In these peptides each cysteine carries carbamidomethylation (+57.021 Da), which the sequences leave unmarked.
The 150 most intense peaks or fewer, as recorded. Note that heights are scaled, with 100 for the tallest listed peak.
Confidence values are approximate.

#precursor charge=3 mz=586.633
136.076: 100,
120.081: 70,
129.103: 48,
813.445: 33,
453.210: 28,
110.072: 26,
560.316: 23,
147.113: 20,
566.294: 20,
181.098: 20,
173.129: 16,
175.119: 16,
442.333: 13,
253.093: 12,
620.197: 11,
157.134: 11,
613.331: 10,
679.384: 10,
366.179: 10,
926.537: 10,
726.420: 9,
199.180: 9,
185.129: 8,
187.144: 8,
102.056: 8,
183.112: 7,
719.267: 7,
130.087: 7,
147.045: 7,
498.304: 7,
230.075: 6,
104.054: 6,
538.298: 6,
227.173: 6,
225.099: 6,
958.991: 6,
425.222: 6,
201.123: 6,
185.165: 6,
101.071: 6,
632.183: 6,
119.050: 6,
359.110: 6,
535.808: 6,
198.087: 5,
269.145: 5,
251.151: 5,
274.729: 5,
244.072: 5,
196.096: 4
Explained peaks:
147.113: y1
498.304: y4
613.331: y5
726.420: y6
813.445: y7
926.537: y8
620.197: b5
719.267: b6
129.103: y1-H2O
130.087: y1-NH3
198.087: b2-CH4SO
244.072: b2-H2O
366.179: int(LDH)
453.210: int(SLDH)
102.056: imm. E
104.054: imm. M
110.072: imm. H
Candidates:
  M(ox)NNDEVILSLDHITK | high
Modified residues: oxidation on M1; Chemical formula: C74H124N20O27S; Calculated mass: 1756.8666 Da; Share of listed intensity explained: 36%; Bond coverage: 8 of 14; Protein match: ABC transporter domain-containing protein (HMPREF9195_00035, A0AA87NUV6); Residues: 1-15; Residues whose order the peaks leave open: M1-E5, H12-T14

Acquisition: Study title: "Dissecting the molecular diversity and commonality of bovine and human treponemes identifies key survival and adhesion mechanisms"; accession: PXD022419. Protein cleavage by trypsin. MS used: Q Exactive.